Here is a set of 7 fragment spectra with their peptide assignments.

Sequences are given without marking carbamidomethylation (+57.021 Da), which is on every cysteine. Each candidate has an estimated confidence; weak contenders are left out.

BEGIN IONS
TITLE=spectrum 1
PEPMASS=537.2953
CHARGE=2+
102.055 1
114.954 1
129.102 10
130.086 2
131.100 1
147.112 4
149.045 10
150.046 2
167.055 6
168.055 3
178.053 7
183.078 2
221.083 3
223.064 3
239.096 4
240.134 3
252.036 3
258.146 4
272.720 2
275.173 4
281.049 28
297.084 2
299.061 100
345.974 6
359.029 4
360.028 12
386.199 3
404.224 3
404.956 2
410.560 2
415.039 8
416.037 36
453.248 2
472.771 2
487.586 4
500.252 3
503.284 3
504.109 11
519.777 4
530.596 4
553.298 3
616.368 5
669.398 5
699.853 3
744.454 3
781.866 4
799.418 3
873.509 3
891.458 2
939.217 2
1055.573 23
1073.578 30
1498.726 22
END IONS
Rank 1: EAEKLVEQK
Match confidence: 90%
Chemical formula: C46H80N12O17
Bond coverage: 7 of 8
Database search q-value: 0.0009
Marked peaks:
102.055: a1+
129.102: y1-H2O+
130.086: y1-NH3+
147.112: y1+
183.078: b2-H2O+
258.146: y2-NH3+
275.173: y2+
386.199: y3-H2O+
472.771: y8++
503.284: y4+
553.298: b5-H2O+
616.368: y5+
744.454: y6+
799.418: b7+
873.509: y7+
1073.578: precursor+

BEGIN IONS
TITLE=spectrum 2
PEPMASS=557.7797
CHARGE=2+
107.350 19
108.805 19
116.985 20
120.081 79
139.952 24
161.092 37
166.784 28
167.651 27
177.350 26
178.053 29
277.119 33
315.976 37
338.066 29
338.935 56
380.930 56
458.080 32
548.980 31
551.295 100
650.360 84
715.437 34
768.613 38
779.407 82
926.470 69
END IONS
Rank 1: TSFEVYVNR
Match confidence: 99%
Chemical formula: C50H75N13O16
Bond coverage: 4 of 8
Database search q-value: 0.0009
Marked peaks:
120.081: immonium F
161.092: a2+
277.119: internal-FE
551.295: y4+
650.360: y5+
779.407: y6+
926.470: y7+

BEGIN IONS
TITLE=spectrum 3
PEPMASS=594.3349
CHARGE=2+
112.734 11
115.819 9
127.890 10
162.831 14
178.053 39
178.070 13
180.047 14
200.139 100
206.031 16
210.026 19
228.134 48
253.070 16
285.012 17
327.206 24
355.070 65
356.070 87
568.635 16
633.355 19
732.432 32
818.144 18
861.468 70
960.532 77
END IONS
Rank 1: NLVEVANTSLK
Match confidence: 90%
Chemical formula: C51H90N14O18
Bond coverage: 4 of 10
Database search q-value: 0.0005
Marked peaks:
200.139: a2+
228.134: b2+
327.206: b3+
633.355: y6+
732.432: y7+
861.468: y8+
960.532: y9+

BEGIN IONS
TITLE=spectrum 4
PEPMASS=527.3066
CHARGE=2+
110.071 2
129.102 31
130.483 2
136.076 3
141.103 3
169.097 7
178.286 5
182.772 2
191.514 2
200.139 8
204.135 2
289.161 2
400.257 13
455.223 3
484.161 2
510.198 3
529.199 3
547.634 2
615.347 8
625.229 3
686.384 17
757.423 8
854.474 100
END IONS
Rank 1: AKPAASGAPVGK
Match confidence: 99%
Chemical formula: C46H80N14O14
Bond coverage: 6 of 11
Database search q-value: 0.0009
Marked peaks:
129.102: y1-H2O+
141.103: internal-PA-CO
169.097: internal-PA
200.139: b2+
204.135: y2+
400.257: y4+
455.223: internal-PAASGA
615.347: y7+
686.384: y8+
757.423: y9+
854.474: y10+

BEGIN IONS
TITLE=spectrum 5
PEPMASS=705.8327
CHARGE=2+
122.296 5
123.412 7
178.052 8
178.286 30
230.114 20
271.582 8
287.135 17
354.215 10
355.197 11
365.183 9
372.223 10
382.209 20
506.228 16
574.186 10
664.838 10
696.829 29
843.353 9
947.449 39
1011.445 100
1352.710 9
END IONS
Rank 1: QTGIPASEFDAM[Oxidation]K
Match confidence: 90%
Chemical formula: C60H95N15O22S
Bond coverage: 5 of 12
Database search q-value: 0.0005
Marked peaks:
230.114: b2+
287.135: b3+
365.183: y3+
382.209: b4-H2O+
506.228: y9++
696.829: precursor-H2O++
843.353: y7+
947.449: y9-CH4SO+
1011.445: y9+

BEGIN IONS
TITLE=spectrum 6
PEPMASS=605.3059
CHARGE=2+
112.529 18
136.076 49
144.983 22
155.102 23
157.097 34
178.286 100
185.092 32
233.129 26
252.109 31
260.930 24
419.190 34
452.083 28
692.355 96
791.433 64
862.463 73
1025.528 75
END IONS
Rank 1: SPYAVCMLIR
Match confidence: 90%
Chemical formula: C53H88N14O14S2
Bond coverage: 4 of 9
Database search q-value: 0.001
Marked peaks:
136.076: immonium Y
157.097: a2+
185.092: b2+
419.190: b4+
692.355: y5+
791.433: y6+
862.463: y7+
1025.528: y8+

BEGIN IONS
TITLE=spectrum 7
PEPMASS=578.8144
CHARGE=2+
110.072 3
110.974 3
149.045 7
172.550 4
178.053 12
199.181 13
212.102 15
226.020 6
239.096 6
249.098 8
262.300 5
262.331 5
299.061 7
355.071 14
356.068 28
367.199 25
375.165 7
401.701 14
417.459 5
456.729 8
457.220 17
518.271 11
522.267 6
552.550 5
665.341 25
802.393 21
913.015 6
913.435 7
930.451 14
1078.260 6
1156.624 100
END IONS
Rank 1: LLQHFQTNR
Match confidence: 99%
Chemical formula: C51H81N17O14
Bond coverage: 5 of 8
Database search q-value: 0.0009
Marked peaks:
110.072: immonium H
199.181: a2+
401.701: y6++
456.729: y7-H2O++
457.220: y7-NH3++
518.271: y4+
522.267: y8++
665.341: y5+
802.393: y6+
913.435: y7-NH3+
930.451: y7+
1156.624: precursor+

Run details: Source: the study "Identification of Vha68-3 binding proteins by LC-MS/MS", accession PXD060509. In terms of species, the sample is from Drosophila melanogaster. The study identifies proteins that bind Vha68-3 in Drosophila S2 cells. HA-tagged Vha68-3 was expressed and immunoprecipitated with anti-HA beads, and bound proteins were identified by label-free LC-MS/MS and compared with a control immunoprecipitation. Sample conditions: strain: S2 cell line; material: cells; extract: anti-HA immunoprecipitate, in-gel digest. Enzyme: trypsin. MS instrument: Orbitrap Fusion Lumos. Charge deconvolution was applied to those fragments whose charge was readable.